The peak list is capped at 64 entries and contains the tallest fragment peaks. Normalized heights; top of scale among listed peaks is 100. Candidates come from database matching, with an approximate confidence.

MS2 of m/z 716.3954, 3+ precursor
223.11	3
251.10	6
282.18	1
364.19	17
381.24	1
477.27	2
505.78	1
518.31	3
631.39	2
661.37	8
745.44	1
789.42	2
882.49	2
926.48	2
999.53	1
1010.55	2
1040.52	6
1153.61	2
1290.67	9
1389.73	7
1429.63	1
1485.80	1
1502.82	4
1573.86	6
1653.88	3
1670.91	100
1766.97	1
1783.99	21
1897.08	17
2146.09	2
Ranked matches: {"SYLLPAIVHINHQPFLER": 0.99}
Chemical formula: C101H155N27O25; Cleavages seen: 12 of 17; Residues whose order the peaks leave open: S1-Y2, P14-R18
Peaks accounted for:
y5 661.37
y6 789.42
y7 926.48
y8 1040.52
y9 1153.61
y10 1290.67
y11 1389.73
y12 1502.82
y13 1573.86
y14 1670.91
y15 1783.99
y16 1897.08
b2 251.10
b3 364.19
b4 477.27
y12-NH3 1485.80
y14-NH3 1653.88
y15-NH3 1766.97
a2 223.11
internal LPA 282.18
internal PAIVH 518.31
internal PAIVHI 631.39

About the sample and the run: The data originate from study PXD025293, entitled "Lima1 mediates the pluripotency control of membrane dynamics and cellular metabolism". Species: Mus musculus. Sample conditions: treatment: proximity-dependent biotinylation of Lima1 interactors; extract: anti-biotin antibody enrichment of biotinylated peptides. The protease here was trypsin. Instrument: timsTOF Pro. Fragments with a clear isotope pattern were recalculated as singly charged ions.